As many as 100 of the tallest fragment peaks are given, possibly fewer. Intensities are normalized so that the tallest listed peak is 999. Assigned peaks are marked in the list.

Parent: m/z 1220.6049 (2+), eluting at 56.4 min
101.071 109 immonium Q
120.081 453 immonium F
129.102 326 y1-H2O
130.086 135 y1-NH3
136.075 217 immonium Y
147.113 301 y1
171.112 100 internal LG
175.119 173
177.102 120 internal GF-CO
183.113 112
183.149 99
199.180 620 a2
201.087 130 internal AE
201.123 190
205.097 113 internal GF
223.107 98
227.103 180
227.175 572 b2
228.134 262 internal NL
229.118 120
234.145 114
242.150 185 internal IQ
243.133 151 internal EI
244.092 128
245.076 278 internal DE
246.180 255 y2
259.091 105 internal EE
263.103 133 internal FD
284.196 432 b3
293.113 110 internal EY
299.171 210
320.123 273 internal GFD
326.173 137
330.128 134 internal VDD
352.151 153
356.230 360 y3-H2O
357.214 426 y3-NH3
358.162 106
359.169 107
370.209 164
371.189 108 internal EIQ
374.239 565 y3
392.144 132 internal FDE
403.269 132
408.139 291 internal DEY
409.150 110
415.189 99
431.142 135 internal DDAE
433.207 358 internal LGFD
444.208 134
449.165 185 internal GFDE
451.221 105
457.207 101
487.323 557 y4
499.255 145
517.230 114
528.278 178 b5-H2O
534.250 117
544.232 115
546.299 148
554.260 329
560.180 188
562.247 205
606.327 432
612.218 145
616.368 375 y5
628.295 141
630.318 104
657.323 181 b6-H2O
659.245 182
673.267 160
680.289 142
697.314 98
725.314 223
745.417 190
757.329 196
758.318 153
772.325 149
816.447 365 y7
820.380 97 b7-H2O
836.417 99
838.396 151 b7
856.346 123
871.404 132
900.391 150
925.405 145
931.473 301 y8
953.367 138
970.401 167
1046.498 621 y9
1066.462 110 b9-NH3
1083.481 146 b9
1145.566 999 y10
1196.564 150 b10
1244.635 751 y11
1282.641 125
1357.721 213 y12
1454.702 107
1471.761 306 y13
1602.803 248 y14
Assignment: ILGFDEYMNLVVDDAEEIQVK (0.99)
Modifications: none
Explained intensity: 64%
Bond coverage: 15 of 20
Measured neutral mass: 2439.195 Da

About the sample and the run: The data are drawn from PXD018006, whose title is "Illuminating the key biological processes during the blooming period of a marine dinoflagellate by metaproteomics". Taxonomy: Prorocentrum donghaiense. Recorded for this sample: material: cells (field phytoplankton); setting: coastal sea, dinoflagellate bloom area; extract: tryptic peptides, high-pH reversed-phase fraction. Enzymatic digestion was performed using trypsin. Acquired on Q Exactive HF with HCD.